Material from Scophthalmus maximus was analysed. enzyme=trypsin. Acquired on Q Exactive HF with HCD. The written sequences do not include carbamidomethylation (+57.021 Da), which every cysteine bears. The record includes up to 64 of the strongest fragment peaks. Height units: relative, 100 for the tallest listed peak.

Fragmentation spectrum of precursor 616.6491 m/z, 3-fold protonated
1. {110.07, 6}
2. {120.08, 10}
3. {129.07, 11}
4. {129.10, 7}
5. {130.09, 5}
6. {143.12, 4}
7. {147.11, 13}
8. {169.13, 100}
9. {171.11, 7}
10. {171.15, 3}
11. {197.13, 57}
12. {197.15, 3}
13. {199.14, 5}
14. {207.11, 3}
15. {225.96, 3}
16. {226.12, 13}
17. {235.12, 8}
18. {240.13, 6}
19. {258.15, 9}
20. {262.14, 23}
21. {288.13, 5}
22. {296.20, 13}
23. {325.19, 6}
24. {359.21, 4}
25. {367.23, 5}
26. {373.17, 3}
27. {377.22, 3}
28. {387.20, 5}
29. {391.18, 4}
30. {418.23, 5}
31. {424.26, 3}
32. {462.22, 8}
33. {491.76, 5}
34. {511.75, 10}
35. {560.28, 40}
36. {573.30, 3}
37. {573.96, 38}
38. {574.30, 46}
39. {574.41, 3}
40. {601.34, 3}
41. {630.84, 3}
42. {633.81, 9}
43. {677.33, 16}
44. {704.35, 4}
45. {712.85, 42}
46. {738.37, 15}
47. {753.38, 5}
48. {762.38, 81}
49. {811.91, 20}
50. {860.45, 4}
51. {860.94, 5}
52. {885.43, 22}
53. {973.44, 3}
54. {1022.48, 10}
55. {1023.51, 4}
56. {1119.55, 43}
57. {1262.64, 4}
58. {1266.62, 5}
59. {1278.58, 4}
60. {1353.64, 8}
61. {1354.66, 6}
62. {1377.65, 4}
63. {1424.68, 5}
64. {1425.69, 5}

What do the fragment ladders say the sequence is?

The precursor ion at m/z 616.6491 carries charge 3+, so its neutral mass is 1846.925 Da.

y series | from C-terminus | start H2O + H+ (19.018):
y1 147.11: +128.09 = K
y2 262.14: +115.03 = D
y3 391.18: +129.04 = E
y4 462.22: +71.04 = A
y6 738.37: +276.15 = tentatively L/I + Y, order unknown
y7 885.43: +147.06 = F
y8 1022.48: +137.05 = H
y9 1119.55: +97.07 = P
y10 1266.62: +147.07 = F
y11 1353.64: +87.02 = S
y12 1424.68: +71.04 = A
Subtracting the last y ion from MH+: 423.25 = a stretch that the mass alone does not identify

The b ladder begins at 1.007 (a proton) and is read from the N-terminus:
b? 129.07: +128.06 = tentatively Q, or A + G, order unknown
b? 226.12: +97.05 = P
b? 325.19: +99.07 = V
b? 424.26: +99.07 = V

That gives [128.06]PVVASFPHF[276.15]AEDK; these steps do not settle the rest.

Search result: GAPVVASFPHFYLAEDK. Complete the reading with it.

128.06 = GA (calculated 128.059)
276.15 = YL (calculated 276.147)
The peptide's calculated mass is 1846.925 Da.

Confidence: confident
Fragment assignments:
int PV-CO	169.13
y13²⁺	762.38
int PV	197.13
y15³⁺ M+1	574.30
y9	1119.55
y12²⁺	712.85
y9²⁺	560.28
y15³⁺	573.96
y2	262.14
y7	885.43
y14²⁺	811.91
y11²⁺	677.33
y6	738.37
int PVV	296.20
y1	147.11
b3	226.12
b2	129.07
y8²⁺	511.75
Imm-F	120.08
y8	1022.48
y10²⁺	633.81
int VAS	258.15
y11	1353.64
int PH	235.12
y4	462.22
int VA	171.11
y1-H2O	129.10
b4	325.19
Imm-H	110.07
int VAS-H2O	240.13
y12 M+1	1425.69
y10	1266.62
y15²⁺ M+1	860.94
y12	1424.68
int VV	199.14
int APVV	367.23
y1-NH3	130.09
y13-H2O²⁺	753.38
y3	391.18
int VA-CO	143.12
y15²⁺	860.45
y3-H2O	373.17
int VV-CO	171.15
b5	424.26